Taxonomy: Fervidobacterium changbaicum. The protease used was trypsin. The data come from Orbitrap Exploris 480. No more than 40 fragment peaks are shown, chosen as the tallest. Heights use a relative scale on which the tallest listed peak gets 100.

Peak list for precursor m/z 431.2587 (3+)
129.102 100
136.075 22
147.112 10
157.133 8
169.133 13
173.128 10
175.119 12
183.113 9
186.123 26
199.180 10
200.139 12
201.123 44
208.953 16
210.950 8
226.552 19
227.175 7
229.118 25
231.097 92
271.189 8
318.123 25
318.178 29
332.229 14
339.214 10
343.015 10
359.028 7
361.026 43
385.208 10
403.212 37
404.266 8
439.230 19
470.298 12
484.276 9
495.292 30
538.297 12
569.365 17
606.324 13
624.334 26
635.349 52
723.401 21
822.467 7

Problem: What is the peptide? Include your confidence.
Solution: LKEVVVEYGKK - 0.99

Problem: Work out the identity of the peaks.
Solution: 129.102 (y1-18), 495.292 (y4), 624.334 (y5), 136.075 (imm. Y), 723.401 (y6), 569.365 (b5), 332.229 (y3), 606.324 (y5-18), 470.298 (b4), 147.112 (y1), 822.467 (y7)

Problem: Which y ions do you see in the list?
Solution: y1, y3, y4, y5, y6 and y7.

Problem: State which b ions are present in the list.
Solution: b4 and b5.

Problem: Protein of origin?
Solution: PLP-dependent aminotransferase family protein (CBS1_01045, A0ABX5QUP2), residues 397 to 407.

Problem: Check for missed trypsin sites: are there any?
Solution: n = 2; after K2 and K10.